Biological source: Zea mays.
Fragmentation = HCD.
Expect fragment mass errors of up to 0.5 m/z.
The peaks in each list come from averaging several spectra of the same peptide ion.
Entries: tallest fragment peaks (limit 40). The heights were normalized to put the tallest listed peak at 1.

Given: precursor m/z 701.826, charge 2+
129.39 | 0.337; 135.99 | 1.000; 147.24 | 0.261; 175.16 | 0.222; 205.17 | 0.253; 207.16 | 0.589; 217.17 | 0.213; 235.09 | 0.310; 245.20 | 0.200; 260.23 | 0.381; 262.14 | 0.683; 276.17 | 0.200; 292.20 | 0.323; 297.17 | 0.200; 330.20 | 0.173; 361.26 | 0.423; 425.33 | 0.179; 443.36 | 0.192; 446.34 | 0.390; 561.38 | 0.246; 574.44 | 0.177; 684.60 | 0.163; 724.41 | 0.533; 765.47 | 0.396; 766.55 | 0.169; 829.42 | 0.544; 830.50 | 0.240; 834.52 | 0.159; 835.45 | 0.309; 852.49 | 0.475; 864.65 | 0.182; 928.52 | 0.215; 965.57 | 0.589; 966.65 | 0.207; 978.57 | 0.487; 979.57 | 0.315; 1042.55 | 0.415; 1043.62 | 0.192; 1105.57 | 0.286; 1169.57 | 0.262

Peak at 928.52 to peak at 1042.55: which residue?
The residue mass of asparagine (N) is 114.04, which matches the gap of 114.03.

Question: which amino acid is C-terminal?
Arginine, i.e. R.

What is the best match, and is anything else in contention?
M[Oxidation]NVNVSFM[Oxidation]SVSR, firm, 99%

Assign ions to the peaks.
mz,ion
262.14,b2 or y2
829.42,y7
361.26,y3
1042.55,y9
830.50,y7 isotope
175.16,y1
928.52,y8
245.20,y2-NH3 or b2-NH3
1043.62,y9 isotope
574.44,b5

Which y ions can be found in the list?
y1, y3, y7, y8 and y9.